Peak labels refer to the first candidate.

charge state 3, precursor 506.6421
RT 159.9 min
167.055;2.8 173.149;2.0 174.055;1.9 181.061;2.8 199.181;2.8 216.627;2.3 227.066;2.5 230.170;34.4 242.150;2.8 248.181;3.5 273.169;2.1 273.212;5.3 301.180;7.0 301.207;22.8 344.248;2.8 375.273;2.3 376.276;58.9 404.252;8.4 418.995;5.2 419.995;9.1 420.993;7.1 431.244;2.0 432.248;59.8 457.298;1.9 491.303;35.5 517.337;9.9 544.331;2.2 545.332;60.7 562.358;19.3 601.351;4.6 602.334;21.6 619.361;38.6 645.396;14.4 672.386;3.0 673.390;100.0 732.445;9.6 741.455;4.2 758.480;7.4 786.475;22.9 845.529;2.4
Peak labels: {"y1": 376.276, "y2": 491.303, "y3": 619.361, "y4": 732.445, "y5": 845.529, "b1": 301.207, "b2": 432.248, "b3": 545.332, "b4": 673.390, "b5": 786.475, "y3-H2O": 601.351, "y3-NH3": 602.334, "y3-H2O++": 301.180, "a1": 273.212, "a2": 404.252, "a3": 517.337, "a4": 645.396, "a5": 758.480, "internal LQ": 242.150, "whole tag": 230.170}
Proposed peptides:
1. (+229.16)-AMLQLLQDK(+229.16) - 0.99
Theoretical neutral mass: 1516.9053 Da | Precursor error: -0.5 ppm | Protein match: Interferon-induced GTP-binding protein Mx1 (MX1, P20591) | Protein positions: 615-623 | Taxon: Homo sapiens | Order taken from the database: none

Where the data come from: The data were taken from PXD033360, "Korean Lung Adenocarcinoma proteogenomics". The sample comes from Homo sapiens. The sample: material: lung tissue; clinical group: never-smoker lung adenocarcinoma without EGFR or ALK alteration; extract: tryptic peptides, high-pH reversed-phase fraction, global proteome; fraction: 3. Enzyme: trypsin. MS instrument: Q Exactive | fragmentation: HCD.